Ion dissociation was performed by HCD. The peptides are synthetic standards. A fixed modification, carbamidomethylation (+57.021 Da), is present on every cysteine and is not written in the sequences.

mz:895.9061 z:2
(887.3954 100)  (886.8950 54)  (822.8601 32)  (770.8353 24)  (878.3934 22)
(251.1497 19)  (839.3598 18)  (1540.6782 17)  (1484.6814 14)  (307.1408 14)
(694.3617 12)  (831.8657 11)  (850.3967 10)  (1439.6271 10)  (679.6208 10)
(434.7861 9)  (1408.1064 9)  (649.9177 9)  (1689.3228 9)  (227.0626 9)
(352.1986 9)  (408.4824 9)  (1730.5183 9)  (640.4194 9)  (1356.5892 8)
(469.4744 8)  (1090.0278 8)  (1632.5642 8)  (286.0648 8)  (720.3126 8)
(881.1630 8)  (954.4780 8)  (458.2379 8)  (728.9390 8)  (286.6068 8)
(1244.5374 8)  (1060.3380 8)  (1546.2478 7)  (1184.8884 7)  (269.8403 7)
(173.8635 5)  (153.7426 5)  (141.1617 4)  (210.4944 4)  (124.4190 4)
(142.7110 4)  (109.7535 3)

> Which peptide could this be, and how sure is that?
#1 IHTGERPYQCNQCK (0.99)

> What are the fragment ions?
y_2 = 307.1408, y_11 = 1439.6271, y_11++ = 720.3126, y_12 = 1540.6782, y_12++ = 770.8353, y_13++ = 839.3598, b_2 = 251.1497, b_3 = 352.1986, b_6 = 694.3617, b_8 = 954.4780, b_11 = 1356.5892, b_12 = 1484.6814, b_13++ = 822.8601, prec-H2O++ = 886.8950, prec-NH3++ = 887.3954

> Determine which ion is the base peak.
The peak at m/z 887.3954 comes from prec-NH3++, that is, the whole peptide after loss of ammonia.

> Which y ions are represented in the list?
y2, y11, y12 and y13.